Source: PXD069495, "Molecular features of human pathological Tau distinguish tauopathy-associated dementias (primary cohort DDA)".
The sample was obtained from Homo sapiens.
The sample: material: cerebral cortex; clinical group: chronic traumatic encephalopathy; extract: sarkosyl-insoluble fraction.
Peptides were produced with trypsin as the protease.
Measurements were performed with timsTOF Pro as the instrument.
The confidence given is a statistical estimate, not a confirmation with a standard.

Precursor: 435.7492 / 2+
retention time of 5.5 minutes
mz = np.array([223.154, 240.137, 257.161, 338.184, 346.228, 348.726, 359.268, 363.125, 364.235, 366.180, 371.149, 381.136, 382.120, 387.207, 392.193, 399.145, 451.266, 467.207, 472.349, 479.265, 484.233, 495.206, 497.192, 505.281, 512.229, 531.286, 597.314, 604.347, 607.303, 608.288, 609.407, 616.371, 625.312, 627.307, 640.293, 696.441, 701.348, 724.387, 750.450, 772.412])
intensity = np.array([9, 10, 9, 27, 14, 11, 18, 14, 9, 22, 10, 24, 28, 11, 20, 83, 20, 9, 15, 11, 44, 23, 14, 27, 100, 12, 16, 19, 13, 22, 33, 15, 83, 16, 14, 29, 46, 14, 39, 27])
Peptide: C(pam)SHLLVK
ID confidence: 99%
Mods: propionamide on C1 | Chemical formula: C38H67N11O10S | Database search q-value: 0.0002 | From protein: Peptidyl-prolyl cis-trans isomerase NIMA-interacting 1 (PIN1, Q13526) | Protein positions: 57-63 | Taxon: Homo sapiens
Fragment ions:
* 512.229 = b4
* 625.312 = b5
* 399.145 = b3
* 484.233 = a4
* 609.407 = y5
* 696.441 = y6
* 338.184 = internal-SHL
* 381.136 = b3-18
* 451.266 = internal-SHLL
* 359.268 = y3
* 597.314 = a5
* 472.349 = y4
* 724.387 = b6
* 607.303 = b5-18
* 348.726 = y6(2+)
* 371.149 = a3
* 364.235 = internal-HLL